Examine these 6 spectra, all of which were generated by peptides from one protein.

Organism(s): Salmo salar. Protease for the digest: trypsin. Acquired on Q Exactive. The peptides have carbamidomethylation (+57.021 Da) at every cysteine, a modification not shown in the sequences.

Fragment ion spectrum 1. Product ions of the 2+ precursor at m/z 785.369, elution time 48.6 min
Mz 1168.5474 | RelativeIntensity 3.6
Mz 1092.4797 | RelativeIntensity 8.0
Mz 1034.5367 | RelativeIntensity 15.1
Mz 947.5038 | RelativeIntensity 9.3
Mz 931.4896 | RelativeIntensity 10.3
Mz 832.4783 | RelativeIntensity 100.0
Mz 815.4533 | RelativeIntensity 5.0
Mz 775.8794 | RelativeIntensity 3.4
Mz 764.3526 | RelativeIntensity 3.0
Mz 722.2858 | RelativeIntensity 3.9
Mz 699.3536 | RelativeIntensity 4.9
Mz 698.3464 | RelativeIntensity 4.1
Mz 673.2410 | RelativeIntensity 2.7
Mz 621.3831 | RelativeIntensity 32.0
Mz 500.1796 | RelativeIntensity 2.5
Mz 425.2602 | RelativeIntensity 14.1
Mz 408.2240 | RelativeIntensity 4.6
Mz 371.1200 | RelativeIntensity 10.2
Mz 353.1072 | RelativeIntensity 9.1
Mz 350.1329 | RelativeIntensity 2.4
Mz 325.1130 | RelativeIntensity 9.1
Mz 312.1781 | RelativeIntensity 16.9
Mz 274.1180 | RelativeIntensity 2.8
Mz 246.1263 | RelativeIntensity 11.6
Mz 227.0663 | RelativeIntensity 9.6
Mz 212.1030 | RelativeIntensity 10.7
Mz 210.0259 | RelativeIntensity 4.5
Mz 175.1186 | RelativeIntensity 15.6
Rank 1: EDGSFSDPNPVIHR (prob. 99%)
Assigned peaks:
y7	832.4783
y5	621.3831
y2	312.1781
y1	175.1186
y9	1034.5367
y3	425.2602
int PN	212.1030
b4-18	371.1200
b2-18	227.0663
y8	947.5038
y7-17	815.4533
int PNPV	408.2240
int FSD	350.1329

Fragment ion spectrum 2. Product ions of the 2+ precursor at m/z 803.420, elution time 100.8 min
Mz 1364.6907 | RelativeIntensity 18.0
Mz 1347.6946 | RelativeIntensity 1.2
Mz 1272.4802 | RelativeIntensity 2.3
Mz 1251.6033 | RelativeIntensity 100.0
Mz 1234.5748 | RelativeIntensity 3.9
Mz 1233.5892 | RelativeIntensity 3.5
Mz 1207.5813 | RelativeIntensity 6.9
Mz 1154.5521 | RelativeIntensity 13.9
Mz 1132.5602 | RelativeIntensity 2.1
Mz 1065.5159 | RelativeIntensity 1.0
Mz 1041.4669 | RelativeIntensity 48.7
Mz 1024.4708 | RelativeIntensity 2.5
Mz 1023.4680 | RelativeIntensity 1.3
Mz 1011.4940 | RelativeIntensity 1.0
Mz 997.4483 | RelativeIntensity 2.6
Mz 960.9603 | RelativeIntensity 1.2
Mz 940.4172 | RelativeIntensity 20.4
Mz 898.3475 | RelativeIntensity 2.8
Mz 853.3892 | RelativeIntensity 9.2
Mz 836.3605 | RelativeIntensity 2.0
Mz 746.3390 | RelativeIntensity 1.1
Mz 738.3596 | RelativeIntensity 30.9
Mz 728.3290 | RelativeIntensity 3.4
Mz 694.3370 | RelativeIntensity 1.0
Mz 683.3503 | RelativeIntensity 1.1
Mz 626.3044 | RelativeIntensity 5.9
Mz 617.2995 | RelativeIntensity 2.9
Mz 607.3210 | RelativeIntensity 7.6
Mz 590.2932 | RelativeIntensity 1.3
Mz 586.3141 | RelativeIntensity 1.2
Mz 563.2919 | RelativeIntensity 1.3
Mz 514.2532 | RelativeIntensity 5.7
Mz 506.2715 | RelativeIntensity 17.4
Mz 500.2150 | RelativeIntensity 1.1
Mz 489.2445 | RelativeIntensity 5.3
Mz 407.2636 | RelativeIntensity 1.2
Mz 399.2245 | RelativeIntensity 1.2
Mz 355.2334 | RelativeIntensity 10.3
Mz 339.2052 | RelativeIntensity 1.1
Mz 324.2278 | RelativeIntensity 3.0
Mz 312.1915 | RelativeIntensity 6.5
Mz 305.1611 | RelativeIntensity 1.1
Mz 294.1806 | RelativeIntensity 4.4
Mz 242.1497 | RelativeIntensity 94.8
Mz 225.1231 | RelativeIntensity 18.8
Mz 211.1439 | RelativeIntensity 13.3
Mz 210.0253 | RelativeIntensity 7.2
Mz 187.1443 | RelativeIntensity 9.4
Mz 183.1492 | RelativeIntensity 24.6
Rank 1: IQLPITSDMTPSFR (prob. 99%)
Assigned peaks:
y11	1251.6033
b2	242.1497
y9	1041.4669
y6	738.3596
int LP-28	183.1492
y8	940.4172
b2-17	225.1231
y12	1364.6907
y4	506.2715
y10	1154.5521
int LP	211.1439
b3	355.2334
y7	853.3892
y5	607.3210
int PIT	312.1915
y11(2+)	626.3044
int PITSD	514.2532
y4-17	489.2445
int PIT-18	294.1806
y11-17	1234.5748
y11-18	1233.5892
int LPI	324.2278
y11-18(2+)	617.2995
y7-17	836.3605
y5-17	590.2932
int PITS	399.2245
int QLP	339.2052
y2-17	305.1611

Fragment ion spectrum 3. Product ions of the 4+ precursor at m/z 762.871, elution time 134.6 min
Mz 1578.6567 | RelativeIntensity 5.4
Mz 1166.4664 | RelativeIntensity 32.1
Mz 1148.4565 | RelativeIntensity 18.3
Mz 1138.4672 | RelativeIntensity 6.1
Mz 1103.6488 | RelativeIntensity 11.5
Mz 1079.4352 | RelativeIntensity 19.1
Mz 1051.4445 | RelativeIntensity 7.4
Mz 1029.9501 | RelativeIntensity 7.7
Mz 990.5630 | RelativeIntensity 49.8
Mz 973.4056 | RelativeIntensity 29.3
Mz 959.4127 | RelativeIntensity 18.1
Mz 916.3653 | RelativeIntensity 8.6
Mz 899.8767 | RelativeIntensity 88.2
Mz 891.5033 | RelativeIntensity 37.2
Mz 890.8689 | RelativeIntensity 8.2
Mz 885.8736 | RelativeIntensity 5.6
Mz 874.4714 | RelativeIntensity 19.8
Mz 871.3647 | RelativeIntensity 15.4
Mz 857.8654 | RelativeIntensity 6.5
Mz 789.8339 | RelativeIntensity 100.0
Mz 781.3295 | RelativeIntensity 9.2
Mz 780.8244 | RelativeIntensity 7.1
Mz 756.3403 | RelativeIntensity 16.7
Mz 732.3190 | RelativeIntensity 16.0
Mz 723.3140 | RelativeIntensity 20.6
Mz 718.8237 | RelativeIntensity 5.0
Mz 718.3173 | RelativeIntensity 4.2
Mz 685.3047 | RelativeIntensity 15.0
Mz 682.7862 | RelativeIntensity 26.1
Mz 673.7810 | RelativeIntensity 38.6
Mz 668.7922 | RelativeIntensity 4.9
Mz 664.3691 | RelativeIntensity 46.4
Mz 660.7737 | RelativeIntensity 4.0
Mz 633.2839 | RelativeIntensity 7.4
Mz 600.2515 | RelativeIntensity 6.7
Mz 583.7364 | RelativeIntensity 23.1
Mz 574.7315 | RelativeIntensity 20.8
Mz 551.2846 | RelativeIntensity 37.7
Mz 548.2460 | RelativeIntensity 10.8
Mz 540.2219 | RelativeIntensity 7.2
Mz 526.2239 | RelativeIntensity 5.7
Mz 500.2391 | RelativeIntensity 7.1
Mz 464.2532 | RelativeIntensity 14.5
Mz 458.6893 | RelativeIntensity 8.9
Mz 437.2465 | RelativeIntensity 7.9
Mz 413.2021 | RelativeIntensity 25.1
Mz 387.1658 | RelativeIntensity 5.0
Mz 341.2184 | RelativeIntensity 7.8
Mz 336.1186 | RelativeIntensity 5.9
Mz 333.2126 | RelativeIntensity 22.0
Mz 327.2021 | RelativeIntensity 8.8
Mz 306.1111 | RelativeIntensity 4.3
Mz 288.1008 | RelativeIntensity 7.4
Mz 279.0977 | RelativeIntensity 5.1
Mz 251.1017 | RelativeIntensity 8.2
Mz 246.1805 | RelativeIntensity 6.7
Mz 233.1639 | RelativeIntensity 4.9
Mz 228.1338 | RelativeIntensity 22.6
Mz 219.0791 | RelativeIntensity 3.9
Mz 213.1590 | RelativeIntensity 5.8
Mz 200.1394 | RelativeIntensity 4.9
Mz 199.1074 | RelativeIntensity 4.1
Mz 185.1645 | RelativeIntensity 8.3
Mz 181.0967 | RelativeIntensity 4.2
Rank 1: DRFEHACYSPTVDYGFIVQVISMSVK (prob. 99%)
Assigned peaks:
b13(2+)	789.8339
b15(2+)	899.8767
y9	990.5630
y6	664.3691
b11-18(2+)	673.7810
y5	551.2846
y8	891.5033
b9	1166.4664
b16(2+)	973.4056
b11(2+)	682.7862
int PTVD	413.2021
b9(2+)	583.7364
int VQ	228.1338
y3	333.2126
b9-18(2+)	574.7315
b12-18(2+)	723.3140
y8-17	874.4714
b8	1079.4352
b9-18	1148.4565
b6	756.3403
b12(2+)	732.3190
b14(2+)	871.3647
b5	685.3047
y4	464.2532
y10	1103.6488
b4	548.2460
b13-18(2+)+i	781.3295
b7(2+)	458.6893
int VQV	327.2021
b7	916.3653
int IV-28	185.1645
int YS	251.1017
b15-18(2+)	890.8689
y8-18(2+)	437.2465
int IVQ	341.2184
b17(2+)	1029.9501
int SMS-18	288.1008
int PTVDYG	633.2839
a8	1051.4445
b8(2+)	540.2219
b13-18(2+)	780.8244
b15(3+)	600.2515
y2	246.1805
a9	1138.4672
int DYG	336.1186
int IV	213.1590
b13	1578.6567
int DY	279.0977
int VQ-28	200.1394
int SMS	306.1111
int PT-18	181.0967
int PT	199.1074
int SM	219.0791

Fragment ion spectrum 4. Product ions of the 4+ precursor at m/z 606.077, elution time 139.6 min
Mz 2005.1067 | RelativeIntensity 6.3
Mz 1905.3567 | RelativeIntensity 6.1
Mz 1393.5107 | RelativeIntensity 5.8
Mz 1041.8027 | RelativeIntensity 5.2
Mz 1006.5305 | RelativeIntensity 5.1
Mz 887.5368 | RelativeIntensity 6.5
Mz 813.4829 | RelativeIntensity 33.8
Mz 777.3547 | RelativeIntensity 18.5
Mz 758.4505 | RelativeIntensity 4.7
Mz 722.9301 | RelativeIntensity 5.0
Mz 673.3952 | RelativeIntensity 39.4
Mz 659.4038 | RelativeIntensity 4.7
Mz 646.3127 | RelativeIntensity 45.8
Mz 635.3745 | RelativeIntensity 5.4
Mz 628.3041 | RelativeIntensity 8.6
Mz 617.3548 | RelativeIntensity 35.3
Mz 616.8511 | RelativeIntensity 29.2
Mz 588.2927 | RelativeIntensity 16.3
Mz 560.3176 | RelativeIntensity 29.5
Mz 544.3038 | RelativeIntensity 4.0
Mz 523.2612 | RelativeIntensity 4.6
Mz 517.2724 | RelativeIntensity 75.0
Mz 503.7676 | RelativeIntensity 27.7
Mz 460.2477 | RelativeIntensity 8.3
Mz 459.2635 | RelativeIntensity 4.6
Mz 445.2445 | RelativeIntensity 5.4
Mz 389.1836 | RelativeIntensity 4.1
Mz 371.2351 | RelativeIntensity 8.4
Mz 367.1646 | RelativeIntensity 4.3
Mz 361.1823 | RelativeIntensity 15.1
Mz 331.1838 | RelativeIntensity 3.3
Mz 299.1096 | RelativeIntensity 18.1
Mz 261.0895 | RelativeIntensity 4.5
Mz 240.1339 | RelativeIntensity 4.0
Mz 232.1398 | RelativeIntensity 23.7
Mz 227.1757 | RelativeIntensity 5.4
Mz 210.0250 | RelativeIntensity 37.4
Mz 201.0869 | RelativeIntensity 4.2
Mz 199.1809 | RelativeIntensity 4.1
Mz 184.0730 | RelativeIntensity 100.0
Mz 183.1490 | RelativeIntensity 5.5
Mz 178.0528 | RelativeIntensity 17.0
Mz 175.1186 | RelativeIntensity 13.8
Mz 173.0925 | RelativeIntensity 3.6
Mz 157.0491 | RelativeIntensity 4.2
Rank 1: LPTFVDVPHLLLVAEMEGVEGR (prob. 99%)
Assigned peaks:
y5	517.2724
y6	646.3127
b12(2+)	673.3952
b11(2+)+i	617.3548
b10(2+)	560.3176
b11(2+)	616.8511
b9(2+)	503.7676
y2	232.1398
y7	777.3547
y3	361.1823
y1	175.1186
y6-18	628.3041
y4	460.2477
a2	183.1490
int PTFV	445.2445
int LL	227.1757
b9	1006.5305
b13(2+)	722.9301
b14(2+)	758.4505
b4	459.2635
int EM	261.0895
int AE	201.0869
y7(2+)	389.1836
int LL-28	199.1809
int AE-28	173.0925

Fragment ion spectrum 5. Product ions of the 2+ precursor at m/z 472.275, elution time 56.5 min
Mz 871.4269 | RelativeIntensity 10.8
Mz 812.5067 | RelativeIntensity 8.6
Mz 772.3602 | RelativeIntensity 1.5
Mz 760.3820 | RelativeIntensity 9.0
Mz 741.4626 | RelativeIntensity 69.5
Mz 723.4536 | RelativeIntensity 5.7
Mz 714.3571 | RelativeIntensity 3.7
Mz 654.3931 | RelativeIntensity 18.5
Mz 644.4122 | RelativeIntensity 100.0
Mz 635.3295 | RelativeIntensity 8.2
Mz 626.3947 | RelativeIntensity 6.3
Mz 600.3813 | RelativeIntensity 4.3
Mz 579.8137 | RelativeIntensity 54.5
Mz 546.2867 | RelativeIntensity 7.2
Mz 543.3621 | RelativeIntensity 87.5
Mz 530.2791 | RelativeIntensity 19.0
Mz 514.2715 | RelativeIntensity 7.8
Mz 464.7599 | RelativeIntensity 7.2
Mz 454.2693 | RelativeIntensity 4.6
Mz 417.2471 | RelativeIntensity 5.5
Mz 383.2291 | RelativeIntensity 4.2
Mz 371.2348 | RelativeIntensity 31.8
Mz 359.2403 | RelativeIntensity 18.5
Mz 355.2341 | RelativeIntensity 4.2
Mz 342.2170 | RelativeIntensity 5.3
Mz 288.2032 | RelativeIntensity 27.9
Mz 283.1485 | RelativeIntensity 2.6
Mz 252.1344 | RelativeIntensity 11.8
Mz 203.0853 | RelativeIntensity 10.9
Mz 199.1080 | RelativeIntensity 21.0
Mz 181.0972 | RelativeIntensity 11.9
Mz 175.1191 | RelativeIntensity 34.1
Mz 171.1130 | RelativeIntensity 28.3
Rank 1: MAPTALALR (prob. 99%)
Assigned peaks:
y6	644.4122
y5	543.3621
y7	741.4626
y1	175.1191
y7(2+)	371.2348
int PT-28	171.1130
y2	288.2032
int PT	199.1080
y3	359.2403
int PT-18	181.0972
b2	203.0853
y8	812.5067
y6-18	626.3947
y7-18	723.4536
y3-17	342.2170
int PTALA	454.2693
int PTAL	383.2291

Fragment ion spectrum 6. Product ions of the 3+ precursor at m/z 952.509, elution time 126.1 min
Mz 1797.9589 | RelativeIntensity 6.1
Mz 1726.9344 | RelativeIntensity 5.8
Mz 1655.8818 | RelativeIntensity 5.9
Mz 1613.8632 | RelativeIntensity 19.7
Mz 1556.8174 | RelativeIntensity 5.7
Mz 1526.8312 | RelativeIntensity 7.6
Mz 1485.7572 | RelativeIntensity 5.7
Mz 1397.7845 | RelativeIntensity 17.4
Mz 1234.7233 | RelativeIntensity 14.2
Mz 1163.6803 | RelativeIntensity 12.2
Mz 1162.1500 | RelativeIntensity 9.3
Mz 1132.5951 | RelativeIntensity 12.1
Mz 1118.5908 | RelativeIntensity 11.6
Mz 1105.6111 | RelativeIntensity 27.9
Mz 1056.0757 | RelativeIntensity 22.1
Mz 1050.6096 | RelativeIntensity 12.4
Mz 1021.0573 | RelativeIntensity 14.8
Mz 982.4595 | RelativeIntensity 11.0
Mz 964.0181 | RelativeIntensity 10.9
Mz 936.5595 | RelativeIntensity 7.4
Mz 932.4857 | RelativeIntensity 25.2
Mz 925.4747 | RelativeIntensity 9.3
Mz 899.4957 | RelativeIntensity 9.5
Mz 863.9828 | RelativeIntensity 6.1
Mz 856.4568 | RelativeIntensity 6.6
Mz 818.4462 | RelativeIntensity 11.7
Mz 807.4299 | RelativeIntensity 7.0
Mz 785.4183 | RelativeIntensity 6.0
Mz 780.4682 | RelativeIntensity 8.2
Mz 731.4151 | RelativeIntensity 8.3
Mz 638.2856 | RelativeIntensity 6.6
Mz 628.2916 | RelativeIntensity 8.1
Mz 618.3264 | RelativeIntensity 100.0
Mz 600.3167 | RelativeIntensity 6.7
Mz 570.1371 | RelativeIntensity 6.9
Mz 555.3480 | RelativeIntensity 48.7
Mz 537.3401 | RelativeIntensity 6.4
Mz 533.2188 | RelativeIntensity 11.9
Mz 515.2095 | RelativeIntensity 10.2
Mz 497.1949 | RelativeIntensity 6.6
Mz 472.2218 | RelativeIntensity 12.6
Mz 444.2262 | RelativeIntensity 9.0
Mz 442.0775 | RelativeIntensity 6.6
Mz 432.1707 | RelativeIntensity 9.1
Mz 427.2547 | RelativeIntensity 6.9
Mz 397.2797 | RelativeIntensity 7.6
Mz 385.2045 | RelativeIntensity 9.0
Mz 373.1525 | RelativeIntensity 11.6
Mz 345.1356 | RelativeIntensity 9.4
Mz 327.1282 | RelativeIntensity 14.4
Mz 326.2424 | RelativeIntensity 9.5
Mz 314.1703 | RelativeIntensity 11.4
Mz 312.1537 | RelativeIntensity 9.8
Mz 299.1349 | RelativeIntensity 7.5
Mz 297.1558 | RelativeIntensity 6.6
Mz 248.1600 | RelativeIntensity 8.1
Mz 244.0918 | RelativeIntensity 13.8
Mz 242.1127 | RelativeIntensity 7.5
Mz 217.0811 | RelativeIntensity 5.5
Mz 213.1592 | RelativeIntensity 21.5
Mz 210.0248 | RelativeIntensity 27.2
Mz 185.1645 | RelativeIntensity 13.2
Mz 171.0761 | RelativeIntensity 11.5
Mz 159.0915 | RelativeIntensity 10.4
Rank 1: STQDTIVALEALSEYALNRPQPPITK (prob. 99%)
Assigned peaks:
y5	555.3480
y20(2+)	1105.6111
y19(2+)	1056.0757
int IV	213.1592
y14	1613.8632
y12	1397.7845
y11	1234.7233
int QD	244.0918
int IV-28	185.1645
y9	1050.6096
y10	1163.6803
b5	533.2188
b2-18	171.0761
int ALE	314.1703
y17(2+)	964.0181
b5-18	515.2095
y16(2+)	899.4957
y21(2+)	1162.1500
b4	432.1707
int ALEA	385.2045
y7	780.4682
b6-18	628.2916
y2	248.1600
int IVAL	397.2797
y13	1526.8312
b3-18	299.1349
y8	936.5595
y14(2+)	807.4299
int LEAL	427.2547
y5-18	537.3401
y15(2+)	863.9828
y15	1726.9344
int DT	217.0811

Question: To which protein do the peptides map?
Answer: Complement C4 (LOC106573398, A0ABM3EVL7).